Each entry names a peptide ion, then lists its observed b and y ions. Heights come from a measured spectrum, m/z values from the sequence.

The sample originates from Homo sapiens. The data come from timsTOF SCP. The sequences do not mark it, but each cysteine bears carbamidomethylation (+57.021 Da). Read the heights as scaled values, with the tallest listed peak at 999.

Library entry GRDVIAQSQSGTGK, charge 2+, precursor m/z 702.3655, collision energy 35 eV
305.182 <542> (y3)
329.157 <400> (b3)
362.203 <635> (y4)
428.225 <485> (b4)
449.235 <649> (y5)
541.309 <428> (b5)
577.294 <442> (y6)
612.346 <999> (b6)
664.326 <521> (y7)
740.405 <571> (b7)
792.385 <714> (y8)
827.437 <264> (b8)
863.422 <549> (y9)
955.496 <663> (b9)
976.506 <428> (y10)
1200.597 <335> (b12)

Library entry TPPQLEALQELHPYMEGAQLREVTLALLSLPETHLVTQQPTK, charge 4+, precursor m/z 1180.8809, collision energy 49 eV
537.303 <999> (b5)
666.346 <586> (b6)
689.870 <614> (y12^2)
850.467 <660> (b8)
914.531 <541> (y8)
1458.750 <82> (b26^2)

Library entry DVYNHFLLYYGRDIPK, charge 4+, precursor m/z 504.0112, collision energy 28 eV
357.250 <614> (y3)
424.735 <733> (y7^2)
501.756 <777> (b8^2)
506.267 <866> (y8^2)
619.351 <488> (y10^2)
628.378 <644> (y5)
629.268 <733> (b5)
685.399 <621> (y6)
692.885 <859> (y11^2)
771.380 <511> (b12^2)
848.462 <747> (y7)
885.436 <999> (b14^2)
1002.504 <681> (b8)
1011.526 <459> (y8)

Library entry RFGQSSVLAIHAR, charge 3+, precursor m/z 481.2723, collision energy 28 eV
246.156 <512> (y2)
284.172 <466> (y5^2)
288.648 <302> (b5^2)
304.177 <285> (b2)
361.198 <546> (b3)
383.215 <504> (y3)
489.257 <520> (b4)
496.299 <483> (y4)
567.336 <999> (y5)
576.289 <395> (b5)
663.321 <680> (b6)
680.420 <613> (y6)
762.389 <428> (b7)
779.489 <487> (y7)
875.473 <248> (b8)
946.510 <248> (b9)
1059.595 <336> (b10)

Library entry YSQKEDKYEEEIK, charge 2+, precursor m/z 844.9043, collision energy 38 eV
251.103 <458> (b2)
389.239 <999> (y3)
507.256 <536> (b4)
518.282 <240> (y4)
636.299 <257> (b5)
751.326 <251> (b6)
879.421 <391> (b7)
938.483 <419> (y7)
1053.510 <363> (y8)
1300.569 <279> (b10)

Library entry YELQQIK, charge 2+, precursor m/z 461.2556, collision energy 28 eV
260.197 <849> (y2)
293.113 <999> (b2)
388.255 <982> (y3)
516.314 <541> (y4)
629.398 <807> (y5)
662.314 <666> (b5)
758.441 <591> (y6)
775.398 <558> (b6)